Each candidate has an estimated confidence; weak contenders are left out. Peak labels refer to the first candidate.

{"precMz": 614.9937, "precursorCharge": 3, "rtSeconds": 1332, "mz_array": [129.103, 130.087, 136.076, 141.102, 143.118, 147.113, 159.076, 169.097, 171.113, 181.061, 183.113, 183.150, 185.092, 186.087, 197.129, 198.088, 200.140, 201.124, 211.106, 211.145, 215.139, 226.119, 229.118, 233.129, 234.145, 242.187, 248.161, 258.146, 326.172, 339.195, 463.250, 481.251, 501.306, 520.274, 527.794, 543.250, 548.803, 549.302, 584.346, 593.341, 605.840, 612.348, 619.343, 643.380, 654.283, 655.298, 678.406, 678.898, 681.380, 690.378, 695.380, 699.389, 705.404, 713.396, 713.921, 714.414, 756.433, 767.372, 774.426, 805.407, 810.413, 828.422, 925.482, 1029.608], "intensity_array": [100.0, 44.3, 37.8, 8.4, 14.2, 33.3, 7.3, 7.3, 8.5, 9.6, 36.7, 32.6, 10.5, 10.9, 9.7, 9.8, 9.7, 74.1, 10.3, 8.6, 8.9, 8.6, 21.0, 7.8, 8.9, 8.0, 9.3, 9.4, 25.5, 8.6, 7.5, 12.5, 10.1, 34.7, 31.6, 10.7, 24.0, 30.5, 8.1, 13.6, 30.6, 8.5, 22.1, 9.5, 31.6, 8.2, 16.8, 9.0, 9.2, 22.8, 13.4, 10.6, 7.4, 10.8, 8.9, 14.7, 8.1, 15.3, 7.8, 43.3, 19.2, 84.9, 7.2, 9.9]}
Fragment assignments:
m/z 147.113: y1
m/z 248.161: y2
m/z 463.250: y4
m/z 520.274: y5
m/z 619.343: y6
m/z 690.378: y7
m/z 805.407: y8
m/z 229.118: b2
m/z 612.348: b5
m/z 713.396: b6
m/z 828.422: b7
m/z 925.482: b8
m/z 129.103: y1-H2O
m/z 130.087: y1-NH3
m/z 211.106: b2-H2O
m/z 481.251: b4-H2O
m/z 695.380: b6-H2O
m/z 810.413: b7-H2O
m/z 201.124: a2
m/z 326.172: DPL internal
Best match: EVRNITDPLDAVGNTTK (99%)
PTMs: none | Elemental formula: C77H131N23O29 | Calculated mass: 1841.9483 Da | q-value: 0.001 | Protein: K(+)-insensitive pyrophosphate-energized proton pump (hppA, A0A0K2GGC2) | Species: Nitrospira moscoviensis

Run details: The material is from Nitrospira moscoviensis. Experimental condition: strain: M-1; genome: NZ_CP011801.1; material: cells; medium: NOB mineral salts medium with nitrite; setting: membrane bioreactor, steady state; extract: membrane protein fraction (DDM solubilised). The proteins were cleaved with trypsin. Spectrometer: Q Exactive.